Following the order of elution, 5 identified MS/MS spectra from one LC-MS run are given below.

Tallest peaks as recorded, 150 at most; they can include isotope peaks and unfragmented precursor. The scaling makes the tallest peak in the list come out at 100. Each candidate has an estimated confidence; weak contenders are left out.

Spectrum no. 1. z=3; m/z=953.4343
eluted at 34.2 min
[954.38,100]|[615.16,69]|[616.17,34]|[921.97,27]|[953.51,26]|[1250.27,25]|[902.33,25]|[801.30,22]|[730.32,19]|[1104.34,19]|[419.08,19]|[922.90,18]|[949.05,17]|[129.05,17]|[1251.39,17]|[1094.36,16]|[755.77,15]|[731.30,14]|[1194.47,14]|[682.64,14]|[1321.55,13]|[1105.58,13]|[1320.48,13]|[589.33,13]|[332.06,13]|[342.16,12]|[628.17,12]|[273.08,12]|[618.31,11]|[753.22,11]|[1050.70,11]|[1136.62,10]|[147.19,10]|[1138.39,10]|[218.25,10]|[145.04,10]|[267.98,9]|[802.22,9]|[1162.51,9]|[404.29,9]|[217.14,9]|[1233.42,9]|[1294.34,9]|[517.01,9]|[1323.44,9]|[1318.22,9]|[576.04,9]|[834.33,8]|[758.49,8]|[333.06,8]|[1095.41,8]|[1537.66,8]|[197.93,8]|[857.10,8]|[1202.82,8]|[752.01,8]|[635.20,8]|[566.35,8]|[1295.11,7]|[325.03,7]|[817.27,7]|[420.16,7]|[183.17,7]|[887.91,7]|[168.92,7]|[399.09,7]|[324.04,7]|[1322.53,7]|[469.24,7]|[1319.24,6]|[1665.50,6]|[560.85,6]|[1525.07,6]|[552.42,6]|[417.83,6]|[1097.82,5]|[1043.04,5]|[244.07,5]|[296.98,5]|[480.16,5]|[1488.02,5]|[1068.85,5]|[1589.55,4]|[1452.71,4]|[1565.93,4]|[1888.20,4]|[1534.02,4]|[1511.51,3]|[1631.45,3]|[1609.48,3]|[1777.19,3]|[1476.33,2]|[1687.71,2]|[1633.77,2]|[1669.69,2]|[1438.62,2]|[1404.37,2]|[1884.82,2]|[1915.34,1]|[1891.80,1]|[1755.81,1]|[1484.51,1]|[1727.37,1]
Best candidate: GAGSSPLTSHAQVESESEDSTADPVSNAK
Conf.: 99%
Modified residues: none
Intensity explained: 32%
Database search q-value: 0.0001
Assignments:
615.16: y_6
616.17: y_6 13C
1250.27: y_24++
902.33: y_9
801.30: y_8
730.32: y_7
1104.34: y_11
419.08: y_4
129.05: b_2 or y_1-H2O
1094.36: b_12 or y_21++
1321.55: b_27++
1320.48: y_13
332.06: y_3
273.08: b_4
802.22: y_8 13C
1233.42: y_12
420.16: y_4 13C
1665.50: y_16

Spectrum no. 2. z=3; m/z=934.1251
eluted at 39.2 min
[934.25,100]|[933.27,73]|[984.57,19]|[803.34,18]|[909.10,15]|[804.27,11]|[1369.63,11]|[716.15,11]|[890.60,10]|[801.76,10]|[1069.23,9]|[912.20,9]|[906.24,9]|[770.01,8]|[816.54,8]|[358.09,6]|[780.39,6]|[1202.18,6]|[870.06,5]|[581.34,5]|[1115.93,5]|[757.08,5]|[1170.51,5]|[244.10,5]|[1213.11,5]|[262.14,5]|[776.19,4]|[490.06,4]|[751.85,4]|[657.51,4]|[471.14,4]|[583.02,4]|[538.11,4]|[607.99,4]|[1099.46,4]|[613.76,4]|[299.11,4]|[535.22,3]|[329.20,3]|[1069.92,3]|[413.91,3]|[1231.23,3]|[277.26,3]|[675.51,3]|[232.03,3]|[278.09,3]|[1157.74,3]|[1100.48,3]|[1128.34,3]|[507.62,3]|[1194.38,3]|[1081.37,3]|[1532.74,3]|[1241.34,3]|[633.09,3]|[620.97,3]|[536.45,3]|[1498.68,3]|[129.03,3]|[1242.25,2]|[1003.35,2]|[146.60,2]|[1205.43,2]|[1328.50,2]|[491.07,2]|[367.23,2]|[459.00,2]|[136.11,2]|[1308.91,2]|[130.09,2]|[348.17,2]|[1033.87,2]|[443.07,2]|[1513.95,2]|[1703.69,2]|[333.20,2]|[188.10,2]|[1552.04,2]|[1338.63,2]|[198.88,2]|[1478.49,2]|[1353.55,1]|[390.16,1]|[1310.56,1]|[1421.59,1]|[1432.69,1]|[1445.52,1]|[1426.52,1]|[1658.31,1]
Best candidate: LANVHQATSENHEQAADPAIQALESR
Conf.: 99%
Modified residues: none
Intensity explained: 24%
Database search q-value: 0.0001
Assignments:
984.57: y_9
909.10: b_17++
1369.63: y_13
716.15: b_13++
801.76: y_22+++
1069.23: y_20++
816.54: y_7
780.39: b_14++
1202.18: y_22++
1170.51: y_11
244.10: y_2-H2O
262.14: y_2
1099.46: y_10
299.11: b_3
535.22: b_5
1100.48: y_10 13C
1498.68: y_14
1205.43: b_23++
1308.91: y_24++
1033.87: y_19++

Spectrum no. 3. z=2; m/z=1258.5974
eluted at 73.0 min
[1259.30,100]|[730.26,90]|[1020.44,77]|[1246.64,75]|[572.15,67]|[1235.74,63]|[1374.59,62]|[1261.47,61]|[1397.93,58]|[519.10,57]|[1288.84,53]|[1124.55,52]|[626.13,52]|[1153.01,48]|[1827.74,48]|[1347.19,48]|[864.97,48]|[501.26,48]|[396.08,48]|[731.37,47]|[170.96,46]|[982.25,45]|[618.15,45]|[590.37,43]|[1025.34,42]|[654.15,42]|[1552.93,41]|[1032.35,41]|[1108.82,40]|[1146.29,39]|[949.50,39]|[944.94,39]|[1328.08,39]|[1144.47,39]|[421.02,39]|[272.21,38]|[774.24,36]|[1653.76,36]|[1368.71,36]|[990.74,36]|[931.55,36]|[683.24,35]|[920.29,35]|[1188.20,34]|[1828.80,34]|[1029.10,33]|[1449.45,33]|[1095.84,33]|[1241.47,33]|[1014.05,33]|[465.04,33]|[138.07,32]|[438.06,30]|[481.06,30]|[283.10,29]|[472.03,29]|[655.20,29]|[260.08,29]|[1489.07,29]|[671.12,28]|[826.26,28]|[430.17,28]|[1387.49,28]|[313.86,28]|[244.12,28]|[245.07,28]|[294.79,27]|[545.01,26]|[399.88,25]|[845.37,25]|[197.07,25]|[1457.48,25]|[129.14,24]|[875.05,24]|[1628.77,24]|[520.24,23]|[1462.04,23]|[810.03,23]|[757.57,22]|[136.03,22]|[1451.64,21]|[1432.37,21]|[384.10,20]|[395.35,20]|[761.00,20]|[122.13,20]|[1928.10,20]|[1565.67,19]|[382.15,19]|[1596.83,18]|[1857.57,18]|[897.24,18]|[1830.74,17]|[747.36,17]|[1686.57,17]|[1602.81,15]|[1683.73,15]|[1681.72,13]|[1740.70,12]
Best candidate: ASTSATAVSGSFTSDNTSNPLFTPR
Conf.: 99%
Modified residues: none
Intensity explained: 18%
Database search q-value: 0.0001
Assignments:
730.26: y_6
572.15: b_7-H2O
1261.47: y_11
519.10: b_6
1827.74: y_17
731.37: y_6 13C
1032.35: y_9
272.21: y_2
920.29: b_11
1828.80: y_17 13C
1449.45: y_13
260.08: b_3
1596.83: y_14
1683.73: y_15
1740.70: y_16

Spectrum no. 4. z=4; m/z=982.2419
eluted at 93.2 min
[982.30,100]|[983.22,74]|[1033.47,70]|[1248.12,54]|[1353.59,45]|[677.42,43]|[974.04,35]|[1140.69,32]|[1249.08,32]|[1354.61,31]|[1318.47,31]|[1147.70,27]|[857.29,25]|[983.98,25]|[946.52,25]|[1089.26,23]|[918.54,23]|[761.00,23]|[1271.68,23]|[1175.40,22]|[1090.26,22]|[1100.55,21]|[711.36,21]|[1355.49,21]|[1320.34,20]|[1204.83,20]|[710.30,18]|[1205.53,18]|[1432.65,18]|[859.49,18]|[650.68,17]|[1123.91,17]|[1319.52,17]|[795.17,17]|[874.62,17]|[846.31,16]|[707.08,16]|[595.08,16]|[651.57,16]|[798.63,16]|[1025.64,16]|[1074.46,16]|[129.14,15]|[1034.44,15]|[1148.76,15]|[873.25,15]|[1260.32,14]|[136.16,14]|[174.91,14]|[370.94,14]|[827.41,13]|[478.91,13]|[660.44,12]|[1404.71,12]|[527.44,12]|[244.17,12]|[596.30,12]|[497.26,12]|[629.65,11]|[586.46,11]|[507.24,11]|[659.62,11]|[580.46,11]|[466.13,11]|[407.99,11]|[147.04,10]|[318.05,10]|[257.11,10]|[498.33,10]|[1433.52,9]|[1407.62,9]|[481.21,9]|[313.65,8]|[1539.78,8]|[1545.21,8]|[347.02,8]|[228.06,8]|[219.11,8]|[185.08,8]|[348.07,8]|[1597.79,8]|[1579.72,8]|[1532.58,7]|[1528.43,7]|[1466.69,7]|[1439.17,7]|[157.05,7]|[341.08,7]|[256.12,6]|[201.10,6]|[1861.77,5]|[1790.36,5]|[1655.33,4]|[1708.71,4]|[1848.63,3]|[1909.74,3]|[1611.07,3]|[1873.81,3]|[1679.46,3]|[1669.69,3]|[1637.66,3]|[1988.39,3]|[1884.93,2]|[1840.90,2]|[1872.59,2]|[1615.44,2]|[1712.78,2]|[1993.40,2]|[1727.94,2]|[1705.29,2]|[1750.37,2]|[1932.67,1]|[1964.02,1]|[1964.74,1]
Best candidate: SSVGEHIYGGSDELSDDITQQQLLPGVKDPNLWTVK
Conf.: 99%
Modified residues: none
Intensity explained: 34%
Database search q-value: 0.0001
Assignments:
1033.47: y_18++
1248.12: y_22++
1353.59: y_12
677.42: y_12++
1354.61: y_12 13C
1318.47: b_13
857.29: y_7
1089.26: y_19++
918.54: y_16++
1100.55: y_9
1204.83: y_21++
710.30: b_7
1319.52: b_13 13C
595.08: b_12++
1074.46: b_11
873.25: b_8
136.16: imm(Y)
174.91: b_2
1404.71: b_27-H2O++
659.62: b_13++
147.04: y_1
347.02: y_3
228.06: y_2-H2O
1579.72: y_14
1466.69: y_13
157.05: b_2-H2O
256.12: b_3-H2O
1861.77: b_18
1790.36: b_33++
1840.90: b_34++
1615.44: b_16-H2O
1964.02: y_17

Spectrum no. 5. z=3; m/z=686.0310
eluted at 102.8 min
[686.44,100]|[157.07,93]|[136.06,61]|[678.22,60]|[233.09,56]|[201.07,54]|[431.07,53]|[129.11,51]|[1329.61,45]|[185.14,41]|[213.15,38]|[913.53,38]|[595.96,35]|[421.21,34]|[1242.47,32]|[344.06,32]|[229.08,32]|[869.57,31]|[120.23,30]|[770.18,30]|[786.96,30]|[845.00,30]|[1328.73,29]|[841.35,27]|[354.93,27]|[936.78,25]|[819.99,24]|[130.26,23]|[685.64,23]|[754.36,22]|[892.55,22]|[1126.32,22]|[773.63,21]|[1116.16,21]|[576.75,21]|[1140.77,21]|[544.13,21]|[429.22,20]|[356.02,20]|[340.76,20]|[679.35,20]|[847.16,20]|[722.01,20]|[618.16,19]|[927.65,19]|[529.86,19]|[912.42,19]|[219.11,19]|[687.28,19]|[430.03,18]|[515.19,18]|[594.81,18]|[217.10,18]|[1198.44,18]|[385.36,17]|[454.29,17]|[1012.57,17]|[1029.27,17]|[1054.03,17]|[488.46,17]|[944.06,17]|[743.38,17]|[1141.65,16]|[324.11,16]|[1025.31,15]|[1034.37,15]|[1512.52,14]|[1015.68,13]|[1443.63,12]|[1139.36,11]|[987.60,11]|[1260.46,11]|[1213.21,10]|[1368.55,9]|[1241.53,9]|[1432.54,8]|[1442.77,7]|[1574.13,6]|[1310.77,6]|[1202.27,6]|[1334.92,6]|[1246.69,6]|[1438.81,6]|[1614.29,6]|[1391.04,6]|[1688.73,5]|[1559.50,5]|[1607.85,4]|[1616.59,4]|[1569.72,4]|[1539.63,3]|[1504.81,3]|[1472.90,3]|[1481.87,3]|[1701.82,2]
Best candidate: ALSPDMLSTDIAYYLVRK
Conf.: 99%
Modified residues: none
Intensity explained: 30%
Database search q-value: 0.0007
Assignments:
157.07: a_2
136.06: imm(Y)
678.22: y_5
129.11: y_1-H2O
185.14: b_2
595.96: y_15+++
421.21: y_6++
786.96: y_13++
1328.73: y_11
841.35: y_6
936.78: y_16++
1140.77: y_9
679.35: y_5 13C
927.65: y_16-H2O++
912.42: y_7
515.19: y_4
1141.65: y_9 13C
1025.31: y_8
1241.53: y_10
1310.77: y_11-H2O

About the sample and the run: The sample was sourced from Xenopus laevis. The sample: material: egg extract; extract: biotinylated H3.3 N-terminal tail peptide pull-down, streptavidin beads. Protease: trypsin. Mass spectrometer: Orbitrap Fusion. Fragmentation method: HCD. Fragment masses are of low resolution, good to about 0.5 m/z.